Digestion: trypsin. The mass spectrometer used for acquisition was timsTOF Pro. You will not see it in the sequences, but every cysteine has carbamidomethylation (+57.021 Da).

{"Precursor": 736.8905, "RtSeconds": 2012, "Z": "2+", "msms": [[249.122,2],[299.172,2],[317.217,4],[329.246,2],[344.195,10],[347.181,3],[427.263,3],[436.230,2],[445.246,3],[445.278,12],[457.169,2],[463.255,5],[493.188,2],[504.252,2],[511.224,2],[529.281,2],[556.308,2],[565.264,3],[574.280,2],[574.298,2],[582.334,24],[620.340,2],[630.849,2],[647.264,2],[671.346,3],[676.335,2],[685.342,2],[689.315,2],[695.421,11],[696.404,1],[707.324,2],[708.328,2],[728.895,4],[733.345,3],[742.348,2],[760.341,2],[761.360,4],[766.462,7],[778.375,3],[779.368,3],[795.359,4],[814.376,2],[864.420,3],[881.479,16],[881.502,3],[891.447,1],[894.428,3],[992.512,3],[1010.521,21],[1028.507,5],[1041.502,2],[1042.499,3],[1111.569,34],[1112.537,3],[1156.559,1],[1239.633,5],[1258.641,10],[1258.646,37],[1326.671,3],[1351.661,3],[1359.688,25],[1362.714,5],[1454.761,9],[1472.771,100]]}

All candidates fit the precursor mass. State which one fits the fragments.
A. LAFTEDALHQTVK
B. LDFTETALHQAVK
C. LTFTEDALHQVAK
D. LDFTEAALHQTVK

C

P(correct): 0.99
Assignments:
precursor: 1472.771
y10: 1111.569
y12: 1359.688
y5: 582.334
y9: 1010.521
y8: 881.479
y4: 445.278
y6: 695.421
y11: 1258.641
b3-H2O: 344.195
y7: 766.462
b4: 463.255
b9: 1028.507
y3: 317.217
y9-H2O: 992.512
y12-H2O++: 671.346
y4-H2O: 427.263
b4-H2O: 445.246
b12: 1326.671
b7: 778.375
b5-H2O: 574.280
b7-H2O: 760.341
FTED internal: 493.188
HQVA internal: 436.230
b6-H2O: 689.315
QVA internal: 299.172
b6: 707.324
TF internal: 249.122
b8: 891.447
b10: 1156.559